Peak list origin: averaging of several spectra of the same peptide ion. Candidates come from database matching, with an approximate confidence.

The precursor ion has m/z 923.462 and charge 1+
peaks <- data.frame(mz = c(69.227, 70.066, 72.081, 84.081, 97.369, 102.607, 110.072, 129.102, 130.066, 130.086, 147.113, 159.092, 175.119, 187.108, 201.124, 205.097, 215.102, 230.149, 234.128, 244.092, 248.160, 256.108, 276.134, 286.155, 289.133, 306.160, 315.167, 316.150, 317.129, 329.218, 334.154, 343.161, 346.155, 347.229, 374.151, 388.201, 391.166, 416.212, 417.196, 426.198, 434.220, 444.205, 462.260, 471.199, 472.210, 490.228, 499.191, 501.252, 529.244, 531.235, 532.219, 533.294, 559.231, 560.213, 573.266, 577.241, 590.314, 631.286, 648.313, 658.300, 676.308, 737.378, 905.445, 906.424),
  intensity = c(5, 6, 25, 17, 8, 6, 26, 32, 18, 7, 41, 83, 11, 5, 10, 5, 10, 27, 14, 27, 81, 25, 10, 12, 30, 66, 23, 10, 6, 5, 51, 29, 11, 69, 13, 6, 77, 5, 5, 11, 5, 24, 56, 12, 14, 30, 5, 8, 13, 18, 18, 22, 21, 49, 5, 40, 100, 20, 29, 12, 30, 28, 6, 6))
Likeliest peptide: WFGADVTK [0.99]
Modifications: none | Molecular formula: C44H62N10O12 | Theoretical neutral mass: 922.4549 Da | Explained intensity: 70% | Cleavages seen: 7 of 7
Interpreted peaks:
590.314  y6
159.092  imm(W)
248.160  y2
391.166  internal FGAD
347.229  y3
306.160  a2
462.260  y4
334.154  b2
147.113  y1
577.241  b5
129.102  y1-H2O
676.308  b6
648.313  a6
343.161  internal GADV
737.378  y7
244.092  internal GAD
230.149  y2-H2O
72.081  imm(V)
444.205  b4-H2O
533.294  y5
559.231  b5-H2O
84.081  imm(K-NH3)
658.300  b6-H2O
215.102  internal DV
276.134  internal FGA
316.150  internal DVT
201.124  internal VT
905.445  precursor-H2O
329.218  y3-H2O
187.108  internal DV-CO
205.097  internal FG

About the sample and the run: The biological material was derived from Escherichia coli. The experiment used HCD for fragmentation.